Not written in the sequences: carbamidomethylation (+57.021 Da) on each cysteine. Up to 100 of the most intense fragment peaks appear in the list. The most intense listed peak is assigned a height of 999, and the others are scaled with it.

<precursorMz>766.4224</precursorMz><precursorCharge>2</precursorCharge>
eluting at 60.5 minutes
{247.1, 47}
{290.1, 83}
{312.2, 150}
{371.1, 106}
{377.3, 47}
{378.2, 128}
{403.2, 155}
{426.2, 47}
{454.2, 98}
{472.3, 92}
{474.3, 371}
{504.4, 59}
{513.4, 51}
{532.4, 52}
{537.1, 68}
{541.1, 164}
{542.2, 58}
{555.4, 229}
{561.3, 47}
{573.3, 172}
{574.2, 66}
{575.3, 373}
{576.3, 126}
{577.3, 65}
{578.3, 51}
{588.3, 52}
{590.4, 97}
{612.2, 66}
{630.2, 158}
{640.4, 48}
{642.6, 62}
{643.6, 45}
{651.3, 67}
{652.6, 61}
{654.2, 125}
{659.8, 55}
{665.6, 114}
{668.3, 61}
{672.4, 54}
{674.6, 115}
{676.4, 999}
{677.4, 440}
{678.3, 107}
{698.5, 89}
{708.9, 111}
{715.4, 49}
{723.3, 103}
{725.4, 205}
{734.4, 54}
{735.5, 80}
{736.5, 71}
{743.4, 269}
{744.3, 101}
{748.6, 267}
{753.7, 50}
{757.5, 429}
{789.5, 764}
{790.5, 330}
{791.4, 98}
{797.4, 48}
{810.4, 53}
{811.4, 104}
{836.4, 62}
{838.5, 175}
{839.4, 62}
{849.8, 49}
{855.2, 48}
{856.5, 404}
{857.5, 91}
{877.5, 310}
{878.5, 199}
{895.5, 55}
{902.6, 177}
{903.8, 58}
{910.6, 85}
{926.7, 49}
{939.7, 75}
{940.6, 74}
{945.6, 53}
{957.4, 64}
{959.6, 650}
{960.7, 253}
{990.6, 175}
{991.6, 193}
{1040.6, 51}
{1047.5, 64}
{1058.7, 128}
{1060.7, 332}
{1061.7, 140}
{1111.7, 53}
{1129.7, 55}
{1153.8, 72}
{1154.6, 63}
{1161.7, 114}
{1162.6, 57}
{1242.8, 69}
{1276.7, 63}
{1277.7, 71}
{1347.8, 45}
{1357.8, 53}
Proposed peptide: LAADTTGLITTALDR
Posterior probability: 99%
Calculated monoisotopic mass: 1530.8253 Da
Intensity explained: 63%
Bonds covered: 13 of 14
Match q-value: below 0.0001
Stretches of unproven order: L1-A2
Annotated peaks:
y2+ 290.1
b4+ 371.1
y3+ 403.2
b5-H2O+ 454.2
b5+ 472.3
y4+ 474.3
b6-H2O+ 555.4
b6+ 573.3
b6+ iso1 574.2
y5+ 575.3
y5+ iso1 576.3
y13++ 674.6
y6+ 676.4
y6+ iso1 677.4
a8+ 715.4
b8-H2O+ 725.4
b8+ 743.4
b8+ iso1 744.3
parent-H2O++ 757.5
y7+ 789.5
y7+ iso1 790.5
b9-H2O+ 838.5
b9-H2O+ iso1 839.4
b9+ 856.5
b9+ iso1 857.5
y8+ 902.6
y8+ iso1 903.8
b10+ 957.4
y9+ 959.6
y9+ iso1 960.7
b11-H2O+ 1040.6
b11+ 1058.7
y10+ 1060.7
y10+ iso1 1061.7
b12-H2O+ 1111.7
b12+ 1129.7
y11+ 1161.7
y11+ iso1 1162.6
b13+ 1242.8
y12+ 1276.7
y13+ 1347.8
b14+ 1357.8

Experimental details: The sample originates from Cutibacterium granulosum DSM 20700. The digest was prepared with trypsin. Fragmentation was carried out by CID, with Orbitrap Fusion Lumos as the instrument. MS2 resolution: low (0.5 m/z tolerance).